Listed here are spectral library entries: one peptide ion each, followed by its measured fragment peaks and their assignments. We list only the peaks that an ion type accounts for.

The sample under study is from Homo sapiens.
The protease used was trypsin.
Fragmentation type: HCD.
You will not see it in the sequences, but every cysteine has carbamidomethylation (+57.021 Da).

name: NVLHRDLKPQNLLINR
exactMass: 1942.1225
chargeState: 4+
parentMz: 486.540
mass_to_charge: [967.570,870.513,742.457,658.369,649.855,628.416,610.368,577.679,577.345,539.985,539.651,522.279,515.331,484.289,475.775,402.246,340.162,289.162,272.135,226.119,214.119,186.124,175.119]
ab: [14,8,19,6,6,16,15,100,79,22,19,8,64,23,6,53,6,11,6,7,14,62,10]
annotation: ["y(8)","y(7)","y(6)","b(11)++","b(11)-NH3++","y(5)","y(15)+++","y(14)+++ 13C","y(14)+++","y(13)+++ 13C","y(13)+++","internal LHRD","y(4)","y(8)++","y(8)-NH3++","y(3)","internal PQN","y(2)","y(2)-NH3","internal PQ","b(2)","a(2)","y(1)"]
Chance of being right: 0.99

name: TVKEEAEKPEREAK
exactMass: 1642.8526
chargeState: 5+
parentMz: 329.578
mass_to_charge: [729.389,585.291,529.284,481.919,476.244,365.198,243.801,218.150,201.123,173.128,147.112,130.086,129.102,102.055]
ab: [26,5,10,15,14,34,6,9,23,23,6,6,100,14]
annotation: ["y(6)","y(10)-NH3++","y(9)++","y(12)+++","b(12)+++","y(6)++","y(6)+++","y(2)","b(2)","a(2)","y(1)","y(1)-NH3","y(1)-H2O","Imm-E"]
Chance of being right: 0.99